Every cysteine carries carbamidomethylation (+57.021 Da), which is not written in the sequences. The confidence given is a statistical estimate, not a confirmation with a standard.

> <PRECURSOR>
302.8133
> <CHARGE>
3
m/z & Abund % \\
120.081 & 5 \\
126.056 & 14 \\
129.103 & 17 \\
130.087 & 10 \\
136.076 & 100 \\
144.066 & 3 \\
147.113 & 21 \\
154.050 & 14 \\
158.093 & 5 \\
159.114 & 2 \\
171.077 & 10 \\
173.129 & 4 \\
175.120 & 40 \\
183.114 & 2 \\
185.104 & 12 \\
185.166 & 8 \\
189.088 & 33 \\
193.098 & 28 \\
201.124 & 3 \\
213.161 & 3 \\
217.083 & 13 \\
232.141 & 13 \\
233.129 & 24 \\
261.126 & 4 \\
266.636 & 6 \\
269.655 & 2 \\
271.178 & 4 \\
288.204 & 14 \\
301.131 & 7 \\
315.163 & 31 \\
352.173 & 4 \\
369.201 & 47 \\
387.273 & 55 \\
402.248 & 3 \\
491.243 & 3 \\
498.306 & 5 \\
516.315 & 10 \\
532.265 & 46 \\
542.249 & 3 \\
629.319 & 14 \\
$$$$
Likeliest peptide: GGYPYHGR
Confidence in the match: 99%
Molecular formula: C41H55N13O11; Monoisotopic mass: 905.4144 Da; Precursor error: +4.0 ppm; Intensity explained: 55%; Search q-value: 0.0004; Precursor neutral mass: 905.418 Da; Order not shown by the fragments: G1-Y3
Annotation: imm. Y = 136.08, y1-NH3 = 158.09, y1 = 175.12, y3^2+ = 185.10, y2 = 232.14, internal YP-CO = 233.13, internal YP = 261.13, y4^2+ = 266.64, internal YH = 301.13, y5^2+ = 315.16, y3-NH3 = 352.17, y3 = 369.20, y4 = 532.27, y5 = 629.32

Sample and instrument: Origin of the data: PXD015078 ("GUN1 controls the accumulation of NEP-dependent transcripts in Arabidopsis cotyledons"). Species: Arabidopsis thaliana. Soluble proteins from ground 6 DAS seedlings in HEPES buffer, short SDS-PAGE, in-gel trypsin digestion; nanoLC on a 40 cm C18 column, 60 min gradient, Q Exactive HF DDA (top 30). Experimental condition: strain: Col-0; genotype: wild type; material: seedlings (cotyledons); treatment: none (no lincomycin); time: 6 days after sowing; extract: soluble protein fraction. The digesting enzyme was trypsin.